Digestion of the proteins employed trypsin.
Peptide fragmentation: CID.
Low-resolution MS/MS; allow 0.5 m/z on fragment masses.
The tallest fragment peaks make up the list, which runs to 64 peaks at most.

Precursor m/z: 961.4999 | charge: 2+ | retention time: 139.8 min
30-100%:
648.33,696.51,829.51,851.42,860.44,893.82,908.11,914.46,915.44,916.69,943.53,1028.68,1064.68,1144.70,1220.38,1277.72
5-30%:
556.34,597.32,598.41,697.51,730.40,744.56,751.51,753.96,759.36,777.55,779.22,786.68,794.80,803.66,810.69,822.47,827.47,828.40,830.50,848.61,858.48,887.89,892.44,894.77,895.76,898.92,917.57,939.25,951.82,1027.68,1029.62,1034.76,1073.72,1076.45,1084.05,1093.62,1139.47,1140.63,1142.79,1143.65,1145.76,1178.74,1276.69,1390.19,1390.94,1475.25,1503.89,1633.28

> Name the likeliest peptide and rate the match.
YK(+8.01)YTEEELNVLLESLA, 99%

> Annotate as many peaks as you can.
744.56 → y7
822.47 → b6
1064.68 → b8
1178.74 → b9
1277.72 → b10
1390.94 → b11
1503.89 → b12

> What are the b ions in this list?
b6, b8, b9, b10, b11 and b12.

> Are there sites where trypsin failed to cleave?
None present.

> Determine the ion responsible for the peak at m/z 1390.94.
The signal at m/z 1390.94 is annotated b11: the first 11 residues (YKYTEEELNVL), charge 1+.